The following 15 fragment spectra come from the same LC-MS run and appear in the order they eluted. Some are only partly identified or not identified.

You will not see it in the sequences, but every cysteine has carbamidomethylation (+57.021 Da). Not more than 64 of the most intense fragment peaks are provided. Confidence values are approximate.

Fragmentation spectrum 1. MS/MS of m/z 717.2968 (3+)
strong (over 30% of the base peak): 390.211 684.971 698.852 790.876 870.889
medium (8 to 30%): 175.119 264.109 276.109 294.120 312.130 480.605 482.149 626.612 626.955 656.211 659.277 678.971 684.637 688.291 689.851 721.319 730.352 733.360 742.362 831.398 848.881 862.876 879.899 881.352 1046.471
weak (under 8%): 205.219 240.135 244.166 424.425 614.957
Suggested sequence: SSHCDS[Phospho]PPRSQTPQDTNR
How sure: 0.99
Next best: -
Ion assignments:
- y12^2, 698.852
- y15-H3PO4^2, 870.889
- y14-H3PO4^2, 790.876
- y3, 390.211
- precursor-H3PO4^3 isotope, 684.971
- y13-H3PO4^2, 733.360
- b6-H3PO4, 656.211
- y16^3, 659.277
- y1, 175.119
- b3, 312.130
- precursor-H3PO4^3, 684.637
- b3-H2O, 294.120
- y6, 730.352
- y7, 831.398
- y17^3, 688.291
- y12-H2O^2, 689.851

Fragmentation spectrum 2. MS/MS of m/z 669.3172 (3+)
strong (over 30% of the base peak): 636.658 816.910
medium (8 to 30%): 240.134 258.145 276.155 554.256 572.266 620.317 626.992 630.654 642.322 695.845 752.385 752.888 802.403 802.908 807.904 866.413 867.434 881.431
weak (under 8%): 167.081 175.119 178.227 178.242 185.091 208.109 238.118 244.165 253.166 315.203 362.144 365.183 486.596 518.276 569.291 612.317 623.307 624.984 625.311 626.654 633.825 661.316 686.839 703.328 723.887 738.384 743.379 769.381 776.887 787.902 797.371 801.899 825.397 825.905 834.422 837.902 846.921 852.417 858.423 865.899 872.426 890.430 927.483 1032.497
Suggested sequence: IRQEDGQGPRPSS[Phospho]IEEK
How sure: 0.60
Next best: IRQEDGQGPRPS[Phospho]SIEEK, 0.30
The fragments leave the site open.
Ion assignments, assuming the first:
- precursor-H3PO4^3, 636.658
- b15-H3PO4^2, 816.910
- y2-H2O, 258.145
- b5, 642.322
- b16-H3PO4^2, 881.431
- b13-H3PO4^2, 695.845
- y2, 276.155
- b14-H3PO4^2 isotope, 752.888
- b14-H3PO4^2, 752.385
- b8-H2O, 866.413
- y12-H3PO4^2, 633.825
- b10^2, 569.291
- b2-NH3, 253.166
- int. PS-H2O, 167.081
- int. PS, 185.091
- b15^2, 865.899
- y8-H3PO4, 927.483
- y4, 518.276

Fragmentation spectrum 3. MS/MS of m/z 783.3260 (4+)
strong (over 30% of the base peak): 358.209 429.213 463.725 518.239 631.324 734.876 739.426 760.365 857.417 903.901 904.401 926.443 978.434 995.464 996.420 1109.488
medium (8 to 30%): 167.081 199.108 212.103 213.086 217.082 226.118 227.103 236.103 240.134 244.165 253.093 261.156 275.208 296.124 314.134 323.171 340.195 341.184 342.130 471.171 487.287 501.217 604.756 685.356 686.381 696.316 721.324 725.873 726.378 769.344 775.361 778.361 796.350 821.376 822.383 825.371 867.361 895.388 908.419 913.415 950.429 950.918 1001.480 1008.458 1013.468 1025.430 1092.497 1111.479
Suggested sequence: TPDGGHSSQEIKSETSS[Phospho]NPSS[Phospho]PEICPNK
How sure: 0.65
Next best: TPDGGHSSQEIKSETS[Phospho]SNPSS[Phospho]PEICPNK, 0.15; TPDGGHSSQEIKSET[Phospho]SSNPSS[Phospho]PEICPNK, 0.10; TPDGGHSSQEIKS[Phospho]ETSSNPSS[Phospho]PEICPNK, 0.05
The fragments leave the site open.
Ion assignments, assuming the first:
- y3, 358.209
- y4, 518.239
- y7, 857.417
- b11, 1109.488
- y8-H3PO4, 926.443
- y7^2, 429.213
- y6, 760.365
- y5, 631.324
- y8-H3PO4^2, 463.725
- b2, 199.108
- y3-NH3, 341.184
- int. PE, 227.103
- b3-H2O, 296.124
- y4-NH3, 501.217
- y2, 261.156
- y10^2, 604.756
- y9-H3PO4, 1013.468
- b16^2, 821.376
- int. SE, 217.082
- int. NP, 212.103
- int. PD, 213.086
- b15-NH3^2, 769.344
- b9, 867.361
- b3, 314.134

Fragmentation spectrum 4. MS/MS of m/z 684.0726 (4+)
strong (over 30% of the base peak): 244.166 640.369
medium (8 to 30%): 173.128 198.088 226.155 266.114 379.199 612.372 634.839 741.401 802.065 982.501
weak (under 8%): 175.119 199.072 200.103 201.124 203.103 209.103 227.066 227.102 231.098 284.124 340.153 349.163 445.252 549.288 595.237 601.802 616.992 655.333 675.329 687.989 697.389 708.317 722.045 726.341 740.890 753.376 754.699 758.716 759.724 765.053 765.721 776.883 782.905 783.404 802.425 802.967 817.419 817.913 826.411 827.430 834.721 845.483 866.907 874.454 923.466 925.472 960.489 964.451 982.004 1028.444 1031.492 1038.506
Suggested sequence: GSAQESLDTIS[Phospho]PKNQHDEKELQAK
How sure: 0.80
Next best: -
Ion assignments:
- b3-H2O, 198.088
- y13^2 isotope, 783.404
- y14-H3PO4^2, 817.419
- y13^2, 782.905
- y8, 960.489
- y2-NH3, 201.124
- y17-H3PO4^2, 982.004
- y16-H2O^2, 964.451
- y7, 845.483
- y9^2, 549.288

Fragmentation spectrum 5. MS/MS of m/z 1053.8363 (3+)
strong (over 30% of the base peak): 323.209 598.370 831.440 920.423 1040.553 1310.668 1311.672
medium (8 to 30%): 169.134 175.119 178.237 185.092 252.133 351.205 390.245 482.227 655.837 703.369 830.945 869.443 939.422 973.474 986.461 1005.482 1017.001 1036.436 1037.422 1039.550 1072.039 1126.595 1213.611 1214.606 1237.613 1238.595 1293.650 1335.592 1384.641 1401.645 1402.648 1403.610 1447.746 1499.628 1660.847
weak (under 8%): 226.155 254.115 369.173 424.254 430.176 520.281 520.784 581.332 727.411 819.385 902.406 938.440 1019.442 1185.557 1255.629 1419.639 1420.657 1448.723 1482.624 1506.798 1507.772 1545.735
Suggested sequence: YGGSVGSRSS[Phospho]PPATDPGPVPSSPSQEPPTKR
How sure: 0.45
Next best: YGGS[Phospho]VGSRSSPPATDPGPVPSSPSQEPPTKR, 0.20; YGGSVGSRS[Phospho]SPPATDPGPVPSSPSQEPPTKR, 0.10; YGGSVGS[Phospho]RSSPPATDPGPVPSSPSQEPPTKR, 0.10
The fragments leave the site open.
Ion assignments, assuming the first:
- y12 isotope, 1311.672
- y12, 1310.668
- y5, 598.370
- b10-H3PO4, 920.423
- y9 isotope, 1040.553
- y9, 1039.550
- b15-H3PO4 isotope, 1402.648
- y12^2, 655.837
- b15, 1499.628
- y16^2, 830.945
- y1, 175.119
- b15-H3PO4, 1401.645
- int. PGPV, 351.205
- int. PPATD, 482.227
- y12-NH3, 1293.650
- y10, 1126.595
- int. PGP, 252.133
- y11 isotope, 1214.606
- y11, 1213.611
- y16, 1660.847
- int. PPTK, 424.254
- y9^2 isotope, 520.784
- b13-H3PO4, 1185.557
- y5-NH3, 581.332
- y14, 1506.798
- y6, 727.411
- y9^2, 520.281

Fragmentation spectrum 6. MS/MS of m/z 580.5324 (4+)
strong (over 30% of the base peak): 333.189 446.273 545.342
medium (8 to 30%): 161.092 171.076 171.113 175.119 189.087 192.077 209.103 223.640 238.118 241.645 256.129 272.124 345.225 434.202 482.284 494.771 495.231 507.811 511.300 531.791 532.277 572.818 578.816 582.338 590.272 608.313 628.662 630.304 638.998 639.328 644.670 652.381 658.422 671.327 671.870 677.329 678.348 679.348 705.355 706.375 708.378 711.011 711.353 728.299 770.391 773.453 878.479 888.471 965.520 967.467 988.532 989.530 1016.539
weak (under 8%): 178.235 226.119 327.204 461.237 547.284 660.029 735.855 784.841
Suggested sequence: TSTPTGHGAS[Phospho]PTKQDDLVISAR
How sure: 0.85
Next best: TST[Phospho]PTGHGASPTKQDDLVISAR, 0.10
The fragments leave the site open.
Ion assignments, assuming the first:
- y4, 446.273
- y3, 333.189
- y5, 545.342
- y9, 1016.539
- y19^3, 677.329
- y8, 888.471
- a2, 161.092
- b2, 189.087
- y1, 175.119
- y6, 658.422
- y12^2, 671.870
- b2-H2O, 171.076
- y7, 773.453
- y10^2, 572.818
- b3-H2O, 272.124
- int. PTG-H2O, 238.118
- int. PTG, 256.129
- y13-H3PO4^2, 706.375
- y4^2, 223.640
- y20^3, 711.011
- int. PTK, 327.204

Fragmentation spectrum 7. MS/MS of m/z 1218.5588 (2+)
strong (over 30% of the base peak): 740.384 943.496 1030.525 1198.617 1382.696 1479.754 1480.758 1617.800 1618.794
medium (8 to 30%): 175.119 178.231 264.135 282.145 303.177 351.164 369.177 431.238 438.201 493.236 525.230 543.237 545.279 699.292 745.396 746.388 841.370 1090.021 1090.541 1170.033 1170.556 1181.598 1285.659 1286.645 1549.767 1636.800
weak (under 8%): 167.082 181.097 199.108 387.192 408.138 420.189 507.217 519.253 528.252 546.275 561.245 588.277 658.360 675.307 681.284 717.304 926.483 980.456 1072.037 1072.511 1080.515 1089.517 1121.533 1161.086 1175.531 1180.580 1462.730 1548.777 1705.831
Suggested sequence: AAPTTSSSSS[Phospho]PPSPASPTSLNQGAR
How sure: 0.45
Next best: AAPTTS[Phospho]SSSSPPSPASPTSLNQGAR, 0.15; AAPTTSS[Phospho]SSSPPSPASPTSLNQGAR, 0.10; AAPTT[Phospho]SSSSSPPSPASPTSLNQGAR, 0.10
The fragments leave the site open.
Ion assignments, assuming the first:
- y12, 1198.617
- y15 isotope, 1480.758
- y9, 943.496
- y15, 1479.754
- y10, 1030.525
- y14, 1382.696
- y15^2, 740.384
- y5, 545.279
- int. PPS, 282.145
- y3, 303.177
- y4, 431.238
- y13, 1285.659
- y7, 745.396
- int. PPS-H2O, 264.135
- y1, 175.119
- y12-NH3, 1181.598
- y16-H3PO4, 1548.777
- y6, 658.360
- y15-NH3, 1462.730
- int. PT, 199.108
- int. PT-H2O, 181.097
- y5-NH3, 528.252
- y9-NH3, 926.483

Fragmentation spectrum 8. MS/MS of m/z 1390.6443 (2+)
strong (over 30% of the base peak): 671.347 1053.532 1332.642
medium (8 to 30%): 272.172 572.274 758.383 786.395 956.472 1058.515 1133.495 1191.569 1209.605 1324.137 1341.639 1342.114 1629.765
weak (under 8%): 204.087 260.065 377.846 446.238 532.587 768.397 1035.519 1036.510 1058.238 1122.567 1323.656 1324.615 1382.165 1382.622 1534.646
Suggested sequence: KQAEDTISNASSQLSS[Phospho]PPTSPQSSPR
How sure: 0.80
Next best: -
Ion assignments:
- y10, 1053.532
- y6, 671.347
- precursor-H3PO4^2, 1341.639
- b7, 786.395
- y7, 758.383
- b10, 1058.515
- b16-H3PO4, 1629.765
- y2, 272.172
- y9, 956.472
- b5, 572.274
- y12-H3PO4, 1209.605
- y10-NH3, 1036.510
- y10-H2O, 1035.519
- y4, 446.238
- b7-H2O, 768.397
- y11-H3PO4, 1122.567

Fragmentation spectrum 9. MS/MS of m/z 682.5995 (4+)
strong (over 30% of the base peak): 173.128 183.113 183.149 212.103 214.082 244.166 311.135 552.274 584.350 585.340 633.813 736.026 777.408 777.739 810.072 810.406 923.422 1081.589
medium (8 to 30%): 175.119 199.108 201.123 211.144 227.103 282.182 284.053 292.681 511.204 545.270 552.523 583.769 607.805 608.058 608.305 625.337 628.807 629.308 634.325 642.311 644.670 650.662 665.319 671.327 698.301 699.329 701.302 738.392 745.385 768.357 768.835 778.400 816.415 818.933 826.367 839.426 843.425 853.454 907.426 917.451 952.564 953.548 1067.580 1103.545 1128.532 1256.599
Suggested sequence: VTVPEAQAKS[Phospho]PTAGDKDGPTLPSKPR
How sure: 0.85
Next best: VTVPEAQAKSPT[Phospho]AGDKDGPTLPSKPR, 0.05
The fragments leave the site open.
Ion assignments, assuming the first:
- y23^3 isotope, 810.406
- y5, 584.350
- y23^3, 810.072
- b2-H2O, 183.113
- a2, 173.128
- y9, 952.564
- y1, 175.119
- b3-H2O, 282.182
- y23^4 2nd isotope, 608.305
- b8-H2O, 778.400
- b2, 201.123
- y17-H3PO4^2, 853.454
- y16^2, 818.933
- y5^2, 292.681
- y10, 1067.580
- y23^4, 607.805
- y23^4 isotope, 608.058
- b17-H3PO4^2, 839.426
- y18^3, 644.670

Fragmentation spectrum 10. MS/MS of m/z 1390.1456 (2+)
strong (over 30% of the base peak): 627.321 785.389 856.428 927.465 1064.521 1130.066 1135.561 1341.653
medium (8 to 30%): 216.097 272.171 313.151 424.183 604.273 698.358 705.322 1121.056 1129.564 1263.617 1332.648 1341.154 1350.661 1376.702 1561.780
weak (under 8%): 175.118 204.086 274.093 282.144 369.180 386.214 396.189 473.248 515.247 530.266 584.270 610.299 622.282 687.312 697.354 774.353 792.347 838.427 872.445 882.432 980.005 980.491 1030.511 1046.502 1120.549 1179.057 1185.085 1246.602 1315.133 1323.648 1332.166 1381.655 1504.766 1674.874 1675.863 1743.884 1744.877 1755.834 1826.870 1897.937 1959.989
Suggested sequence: [Gln->pyro-Glu]-QPSQPTTSQS[Phospho]LGQLQAHAASAPGSNPR
How sure: 0.80
Next best: [Gln->pyro-Glu]-QPSQPTTS[Phospho]QSLGQLQAHAASAPGSNPR, 0.15
The fragments leave the site open.
Ion assignments, assuming the first:
- y6, 627.321
- y9, 856.428
- y10, 927.465
- y11, 1064.521
- y8, 785.389
- y12, 1135.561
- y23-H3PO4^2 isotope, 1130.066
- y7, 698.358
- y2, 272.171
- b4, 424.183
- precursor-H3PO4^2, 1341.154
- y13, 1263.617
- y16, 1561.780
- y23-H3PO4^2, 1129.564
- b7-H2O, 705.322
- y14, 1376.702
- int. SQ, 216.097
- int. PSQ, 313.151
- b6-H2O, 604.273
- y18-H3PO4 isotope, 1744.877
- y15, 1504.766
- y13-NH3, 1246.602
- y6-NH3, 610.299
- y18-H3PO4, 1743.884
- y3, 386.214
- y1, 175.118
- b6, 622.282
- y21-H3PO4^2, 1030.511
- a4, 396.189
- int. PTTSQ, 515.247
- y17, 1674.874
- y18-H3PO4^2, 872.445
- y5, 530.266
- y11-H2O, 1046.502
- b8-H2O, 792.347
- y4, 473.248

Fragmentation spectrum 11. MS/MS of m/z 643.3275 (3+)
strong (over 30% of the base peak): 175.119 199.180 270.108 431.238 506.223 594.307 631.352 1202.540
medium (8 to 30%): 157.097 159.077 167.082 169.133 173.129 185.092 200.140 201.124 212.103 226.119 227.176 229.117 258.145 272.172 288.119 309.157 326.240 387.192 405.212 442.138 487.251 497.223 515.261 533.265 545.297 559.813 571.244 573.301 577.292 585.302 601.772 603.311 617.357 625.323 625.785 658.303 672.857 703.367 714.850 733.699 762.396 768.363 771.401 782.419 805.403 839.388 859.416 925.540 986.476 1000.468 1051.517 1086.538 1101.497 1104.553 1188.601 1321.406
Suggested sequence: GTEVIIITTDTS[Phospho]PSGTKK
How sure: 0.60
Next best: GTEVIIITTDT[Phospho]SPSGTKK, 0.15; GTEVIIITT[Phospho]DTSPSGTKK, 0.10
The fragments leave the site open.
Ion assignments, assuming the first:
- b3-H2O, 270.108
- y11, 1202.540
- y6, 617.357
- b4, 387.192
- y10, 1101.497
- y14-H2O^2, 762.396
- b2, 159.077
- y11-H3PO4, 1104.553
- y12^2, 658.303
- y11^2, 601.772
- y14^2, 771.401
- b3, 288.119
- y13^2, 714.850

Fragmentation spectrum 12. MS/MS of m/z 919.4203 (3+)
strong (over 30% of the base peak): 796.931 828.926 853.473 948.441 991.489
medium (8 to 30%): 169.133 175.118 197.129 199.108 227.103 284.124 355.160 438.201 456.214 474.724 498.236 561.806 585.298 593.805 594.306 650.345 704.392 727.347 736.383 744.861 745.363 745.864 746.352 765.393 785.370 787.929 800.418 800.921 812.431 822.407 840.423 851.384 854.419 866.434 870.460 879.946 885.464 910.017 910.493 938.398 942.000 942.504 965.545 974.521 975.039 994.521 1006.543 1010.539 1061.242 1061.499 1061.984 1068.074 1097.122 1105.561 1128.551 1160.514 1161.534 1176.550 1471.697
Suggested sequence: S[Phospho]SSCGDAELLGQATLPVGSPSRPM[Oxidation]SR
How sure: 0.45
Next best: SS[Phospho]SCGDAELLGQATLPVGSPSRPM[Oxidation]SR, 0.20; SSS[Phospho]CGDAELLGQATLPVGSPSRPM[Oxidation]SR, 0.20
The fragments leave the site open.
Ion assignments, assuming the first:
- y16-CH4SO^2, 796.931
- y17-CH4SO^2, 853.473
- y16^2, 828.926
- y17^2, 885.464
- y18-CH4SO^2, 910.017
- y1, 175.118
- y11^2 isotope, 594.306
- y18^2 isotope, 942.504
- y11^2, 593.805
- y11-CH4SO^2, 561.806
- y19^2, 1006.543
- y14^2, 736.383
- y14-CH4SO^2, 704.392
- y18^2, 942.000
- y11-NH3^2, 585.298
- y15^2 isotope, 800.921
- y12^2, 650.345
- y15^2, 800.418

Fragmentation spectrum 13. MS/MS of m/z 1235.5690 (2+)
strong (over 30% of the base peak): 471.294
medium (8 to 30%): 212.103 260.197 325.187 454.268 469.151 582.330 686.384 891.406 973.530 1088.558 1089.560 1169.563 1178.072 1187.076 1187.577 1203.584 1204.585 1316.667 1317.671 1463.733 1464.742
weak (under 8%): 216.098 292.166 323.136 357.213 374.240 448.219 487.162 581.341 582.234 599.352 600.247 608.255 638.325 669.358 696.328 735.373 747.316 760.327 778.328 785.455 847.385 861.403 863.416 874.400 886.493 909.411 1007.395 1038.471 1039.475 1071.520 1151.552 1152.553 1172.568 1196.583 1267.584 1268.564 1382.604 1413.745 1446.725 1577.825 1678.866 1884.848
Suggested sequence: KYSS[Phospho]CSTIFLDDSTVSQPNLK
How sure: 0.45
Next best: KYS[Phospho]SCSTIFLDDSTVSQPNLK, 0.25; KYSSCS[Phospho]TIFLDDSTVSQPNLK, 0.20; KYSSCST[Phospho]IFLDDSTVSQPNLK, 0.05
The fragments leave the site open.
Ion assignments, assuming the first:
- y4, 471.294
- int. PN, 212.103
- y6, 686.384
- int. PNL, 325.187
- y2, 260.197
- y4-NH3, 454.268
- y12 isotope, 1317.671
- y5-NH3, 582.330
- y11 isotope, 1204.585
- y13, 1463.733
- y9, 973.530
- y10 isotope, 1089.560
- y11, 1203.584
- y10, 1088.558
- y12, 1316.667
- b10-H3PO4, 1169.563
- y3, 374.240
- b4-H3PO4, 448.219
- b2, 292.166
- y10-NH3, 1071.520
- b8, 1007.395
- y3-NH3, 357.213
- y7, 785.455
- y5, 599.352
- b8-H3PO4, 909.411
- y8, 886.493
- b5-H3PO4, 608.255
- y6-NH3, 669.358
- int. SQ, 216.098
- y13-NH3, 1446.725

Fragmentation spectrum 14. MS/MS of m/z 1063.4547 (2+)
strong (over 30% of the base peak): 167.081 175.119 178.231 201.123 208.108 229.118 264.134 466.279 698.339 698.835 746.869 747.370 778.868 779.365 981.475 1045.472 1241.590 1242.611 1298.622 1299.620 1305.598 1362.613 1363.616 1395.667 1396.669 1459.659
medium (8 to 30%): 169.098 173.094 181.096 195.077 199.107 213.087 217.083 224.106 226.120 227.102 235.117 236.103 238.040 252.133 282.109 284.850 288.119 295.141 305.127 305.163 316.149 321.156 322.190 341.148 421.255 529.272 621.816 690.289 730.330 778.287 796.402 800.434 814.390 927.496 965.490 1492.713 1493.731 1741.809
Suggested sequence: DLSSS[Phospho]PPGPYGQEM[Oxidation]YVFR
How sure: 0.65
Next best: DLSS[Phospho]SPPGPYGQEM[Oxidation]YVFR, 0.30
The fragments leave the site open.
Ion assignments, assuming the first:
- y12-CH4SO isotope, 1396.669
- y12-CH4SO, 1395.667
- y13-CH4SO^2 isotope, 747.370
- y12, 1459.659
- a2, 201.123
- y13^2 isotope, 779.365
- y13^2, 778.868
- y13-CH4SO^2, 746.869
- y1, 175.119
- y11 isotope, 1363.616
- y8, 1045.472
- y11-CH4SO isotope, 1299.620
- y10, 1305.598
- y11-CH4SO, 1298.622
- y10-CH4SO, 1241.590
- y8-CH4SO, 981.475
- b2, 229.118
- y12-CH4SO^2 isotope, 698.835
- y12-CH4SO^2, 698.339
- y11, 1362.613
- int. PPG, 252.133
- y12^2, 730.330
- y3, 421.255
- y2-NH3, 305.163
- y6-CH4SO, 796.402
- y13-CH4SO, 1492.713
- b3, 316.149
- y2, 322.190

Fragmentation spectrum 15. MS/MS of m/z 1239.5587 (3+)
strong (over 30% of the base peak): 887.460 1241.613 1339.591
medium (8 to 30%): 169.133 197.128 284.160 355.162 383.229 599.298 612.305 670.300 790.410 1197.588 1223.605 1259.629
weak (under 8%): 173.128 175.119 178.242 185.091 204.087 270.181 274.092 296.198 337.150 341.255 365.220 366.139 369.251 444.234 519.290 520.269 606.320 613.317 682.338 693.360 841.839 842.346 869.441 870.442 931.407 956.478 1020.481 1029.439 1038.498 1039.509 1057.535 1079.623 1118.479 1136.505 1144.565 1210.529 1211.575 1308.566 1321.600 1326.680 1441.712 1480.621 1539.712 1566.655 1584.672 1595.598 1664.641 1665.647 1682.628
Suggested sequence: VGLVEDS[Phospho]PSTAGDGDDSPVVSLTVPSTS[Phospho]PPSSSGLSR
How sure: 0.75
Next best: VGLVEDSPS[Phospho]TAGDGDDSPVVSLTVPSTS[Phospho]PPSSSGLSR, 0.15
The fragments leave the site open.
Ion assignments, assuming the first:
- y9, 887.460
- y13-H3PO4, 1241.613
- y13, 1339.591
- y13^2, 670.300
- int. PV-CO, 169.133
- int. SPV, 284.160
- int. PV, 197.128
- int. SPVV, 383.229
- y8, 790.410
- b3, 270.181
- b17-H2O isotope, 1665.647
- y10-H3PO4, 956.478
- b11-H2O, 1118.479
- int. PVV, 296.198
- b17-H2O, 1664.641
- b17-H3PO4, 1584.672
- y9^2, 444.234
- b17, 1682.628
- y9-NH3, 870.442
- y15, 1539.712
- y9-H2O, 869.441
- int. PS, 185.091
- a4, 341.255
- b4, 369.251
- y11-H3PO4, 1057.535
- y5, 519.290
- b16, 1595.598
- y6, 606.320
- y12-H3PO4, 1144.565
- y1, 175.119
- y7, 693.360
- b7-H3PO4, 682.338
- b6, 613.317

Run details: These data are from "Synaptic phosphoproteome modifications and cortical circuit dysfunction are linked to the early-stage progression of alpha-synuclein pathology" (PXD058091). The origin of the sample is Mus musculus. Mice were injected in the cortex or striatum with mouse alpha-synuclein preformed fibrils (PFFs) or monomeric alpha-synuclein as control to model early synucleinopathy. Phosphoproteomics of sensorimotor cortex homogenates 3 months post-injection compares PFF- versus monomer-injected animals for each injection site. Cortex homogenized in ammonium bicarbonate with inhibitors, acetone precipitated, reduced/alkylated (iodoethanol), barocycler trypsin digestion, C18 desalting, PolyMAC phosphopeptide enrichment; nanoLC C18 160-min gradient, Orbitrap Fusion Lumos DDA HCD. Recorded for this sample: strain: C57; material: sensorimotor cortex homogenate; treatment: monomeric alpha-synuclein (control); time: 3 months post-injection; extract: phosphopeptide enrichment (PolyMAC). Digested with trypsin. Fragmentation: HCD; instrument: Orbitrap Fusion Lumos.